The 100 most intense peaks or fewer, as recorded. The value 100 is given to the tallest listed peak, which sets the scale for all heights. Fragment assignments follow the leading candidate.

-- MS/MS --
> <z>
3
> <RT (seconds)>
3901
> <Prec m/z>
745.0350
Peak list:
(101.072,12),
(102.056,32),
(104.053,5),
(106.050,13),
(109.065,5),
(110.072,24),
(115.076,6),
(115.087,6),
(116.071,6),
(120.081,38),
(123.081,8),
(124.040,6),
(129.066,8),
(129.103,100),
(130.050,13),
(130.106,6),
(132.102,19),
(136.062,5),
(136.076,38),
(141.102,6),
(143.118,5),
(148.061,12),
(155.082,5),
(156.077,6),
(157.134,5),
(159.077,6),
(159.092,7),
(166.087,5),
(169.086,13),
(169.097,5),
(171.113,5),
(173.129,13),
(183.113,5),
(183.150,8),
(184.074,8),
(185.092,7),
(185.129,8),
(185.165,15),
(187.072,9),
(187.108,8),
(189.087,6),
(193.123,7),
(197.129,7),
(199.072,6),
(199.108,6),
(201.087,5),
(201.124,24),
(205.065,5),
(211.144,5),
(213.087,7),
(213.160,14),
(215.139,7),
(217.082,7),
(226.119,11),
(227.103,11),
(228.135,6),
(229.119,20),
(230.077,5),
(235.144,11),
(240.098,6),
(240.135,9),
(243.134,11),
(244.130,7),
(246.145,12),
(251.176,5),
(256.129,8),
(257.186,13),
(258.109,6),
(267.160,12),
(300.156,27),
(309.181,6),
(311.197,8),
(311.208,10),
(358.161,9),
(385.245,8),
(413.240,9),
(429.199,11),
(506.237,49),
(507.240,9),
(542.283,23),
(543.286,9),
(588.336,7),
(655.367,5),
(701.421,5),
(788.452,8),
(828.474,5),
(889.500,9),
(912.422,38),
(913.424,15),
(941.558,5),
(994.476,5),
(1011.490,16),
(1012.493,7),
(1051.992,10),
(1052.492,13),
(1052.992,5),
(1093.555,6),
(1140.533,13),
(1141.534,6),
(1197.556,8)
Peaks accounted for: 132.102 is y1 +L, 246.145 is y2 +N, 588.336 is y5 +KVD, 701.421 is y6 +L, 788.452 is y7 +S, 889.500 is y8 +T, 1093.555 is y10 +GM(+15.99), 130.050 is b1 +(+42.01)-S, 506.237 is b4 +YGR, 912.422 is b8, 1011.490 is b9 +V, 1140.533 is b10 +E, 1197.556 is b11 +G, 994.476 is b18²⁺, 228.135 is y2-H2O, 229.119 is y2-NH3, 102.056 is a1, 104.053 is imm. M, 136.076 is imm. Y, 507.240 is b4 M+1, 913.424 is b8 M+1, 1012.493 is b9 M+1, 1141.534 is b10 M+1
Proposed peptide: (+42.01)-SYGRPPPDVEGM(+15.99)TSLKVDNL [0.99]
Modifications: acetylation on the N-terminus and oxidation on M12
Theoretical neutral mass: 2232.0732 Da
Mass error: +4.4 ppm
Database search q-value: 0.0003
Protein's organism: Mus musculus
Neutral mass: 2232.083 Da
Order not shown by the fragments: Y2-R4, P5-D8, K16-D18

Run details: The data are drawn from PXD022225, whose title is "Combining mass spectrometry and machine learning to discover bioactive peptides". The sample originates from Mus musculus. Proteolytic digestion was not part of the sample preparation. The spectra were recorded with HCD fragmentation.